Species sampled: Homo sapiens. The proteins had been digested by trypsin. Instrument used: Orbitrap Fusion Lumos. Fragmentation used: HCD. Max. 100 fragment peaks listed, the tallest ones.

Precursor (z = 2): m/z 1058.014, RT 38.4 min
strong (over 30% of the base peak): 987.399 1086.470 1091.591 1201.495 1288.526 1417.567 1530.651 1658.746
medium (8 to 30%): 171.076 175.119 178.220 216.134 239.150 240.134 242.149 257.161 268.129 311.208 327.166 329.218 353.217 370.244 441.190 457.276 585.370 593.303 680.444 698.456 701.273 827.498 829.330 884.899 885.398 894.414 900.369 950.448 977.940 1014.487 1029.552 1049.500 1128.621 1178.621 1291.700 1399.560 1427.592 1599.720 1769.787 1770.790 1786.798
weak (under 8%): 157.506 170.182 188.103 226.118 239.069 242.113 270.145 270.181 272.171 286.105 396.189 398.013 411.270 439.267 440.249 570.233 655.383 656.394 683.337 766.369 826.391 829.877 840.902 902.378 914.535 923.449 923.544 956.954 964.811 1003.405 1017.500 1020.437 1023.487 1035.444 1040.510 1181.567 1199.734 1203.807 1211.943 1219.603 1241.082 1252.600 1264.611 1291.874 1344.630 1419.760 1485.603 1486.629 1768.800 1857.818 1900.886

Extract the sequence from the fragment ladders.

The neutral mass calculated from the precursor m/z 1058.014 and charge 2+ is 2114.013 Da.

Beginning at water plus a proton (19.018), read the y ions from the C-terminus:
y1 175.119: +156.101 = R
y ion 441.190: +266.071 = a stretch of undetermined residues
y ion 570.233: +129.043 = E
y ion 701.273: +131.040 = M
y ion 829.330: +128.057 = Q
y ion 900.369: +71.039 = A
y ion 987.399: +87.030 = S
y ion 1086.470: +99.071 = V
y ion 1201.495: +115.025 = D
y ion 1288.526: +87.031 = S
y ion 1417.567: +129.041 = E
y ion 1530.651: +113.084 = L/I
y ion 1658.746: +128.095 = K
y ion 1786.798: +128.052 = Q
From: last y ion; to: whole peptide (MH+); difference: 328.22 = a stretch of undetermined residues

Reading the b ions from the N-terminus, with a proton (1.007) as the start:
b2 216.134: +215.127 = a gap, perhaps K + S
b3 329.218: +113.084 = L/I
b4 457.276: +128.058 = Q
b5 585.370: +128.094 = K
b6 698.456: +113.086 = L/I
b7 827.498: +129.042 = E
b8 914.535: +87.037 = S
b9 1029.552: +115.017 = D
b10 1128.621: +99.069 = V

From these steps alone: [gap 215.127]LQKLESDVSAQME[gap 266.071]R. L = Leu or Ile.

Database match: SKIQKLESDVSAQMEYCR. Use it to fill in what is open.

215.127: SK, 215.127 by calculation
266.071: YC, 266.073 by calculation
The peptide's calculated mass is 2114.014 Da.

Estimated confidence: confident, 99%
Peak labels: y1 175.119 | y3 441.190 | y4 570.233 | y5 701.273 | y6 829.330 | y7 900.369 | y8 987.399 | y9 1086.470 | y10 1201.495 | y11 1288.526 | y12 1417.567 | y13 1530.651 | y14 1658.746 | y14++ 829.877 | y15 1786.798 | y16++ 950.448 | y17++ 1014.487 | b2 216.134 | b3 329.218 | b4 457.276 | b5 585.370 | b6 698.456 | b7 827.498 | b8 914.535 | b9 1029.552 | b10 1128.621 | y12-H2O 1399.560 | y15-H2O 1768.800 | y15-NH3 1769.787 | y15-H2O++ 884.899 | y15-NH3++ 885.398 | b3-H2O 311.208 | b4-H2O 439.267 | b4-NH3 440.249 | b6-H2O 680.444 | p-NH3++ 1049.500 | int. IQ 242.149 | int. QK 257.161 | int. KIQ 370.244 | y15-NH3 13C 1770.790